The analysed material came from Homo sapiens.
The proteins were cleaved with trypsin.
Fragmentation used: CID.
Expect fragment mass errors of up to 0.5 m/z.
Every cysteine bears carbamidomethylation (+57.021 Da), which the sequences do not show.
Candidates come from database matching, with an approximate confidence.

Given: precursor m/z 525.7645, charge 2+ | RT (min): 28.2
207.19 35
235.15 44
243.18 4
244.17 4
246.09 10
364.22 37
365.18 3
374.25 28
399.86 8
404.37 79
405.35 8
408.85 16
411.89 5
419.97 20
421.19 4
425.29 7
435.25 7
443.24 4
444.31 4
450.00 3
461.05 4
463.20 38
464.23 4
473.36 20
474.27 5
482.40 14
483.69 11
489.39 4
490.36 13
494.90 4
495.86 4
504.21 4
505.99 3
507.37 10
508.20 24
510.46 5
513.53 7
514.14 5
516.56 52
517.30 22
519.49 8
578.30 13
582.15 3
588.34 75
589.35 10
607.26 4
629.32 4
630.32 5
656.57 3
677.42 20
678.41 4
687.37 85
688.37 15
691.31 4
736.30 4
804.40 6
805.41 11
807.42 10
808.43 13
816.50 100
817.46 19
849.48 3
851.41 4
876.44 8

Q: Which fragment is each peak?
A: 207.19 is a2 | 235.15 is b2 | 246.09 is y2 | 364.22 is b3 | 365.18 is b3 iso1 | 374.25 is y3 | 408.85 is y7++ | 435.25 is a4 | 463.20 is b4 | 464.23 is b4 iso1 | 473.36 is y4 | 474.27 is y4 iso1 | 490.36 is y8++ | 516.56 is precursor-H2O++ | 578.30 is b5 | 588.34 is y5 | 589.35 is y5 iso1 | 677.42 is b6 | 678.41 is b6 iso1 | 687.37 is y6 | 688.37 is y6 iso1 | 805.41 is b7 | 816.50 is y7 | 817.46 is y7 iso1 | 876.44 is b8

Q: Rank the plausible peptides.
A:
1) AYEVDVQAR (secure)

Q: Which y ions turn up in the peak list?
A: y2, y3, y4, y5, y6, y7 and y8.

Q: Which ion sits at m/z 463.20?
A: m/z 463.20 = b4; the first 4 residues (AYEV), charge 1+.

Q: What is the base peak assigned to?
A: m/z 816.50 is due to y7, that is, the last 7 residues (EVDVQAR), charge 1+.

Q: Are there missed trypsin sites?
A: No missed cleavages.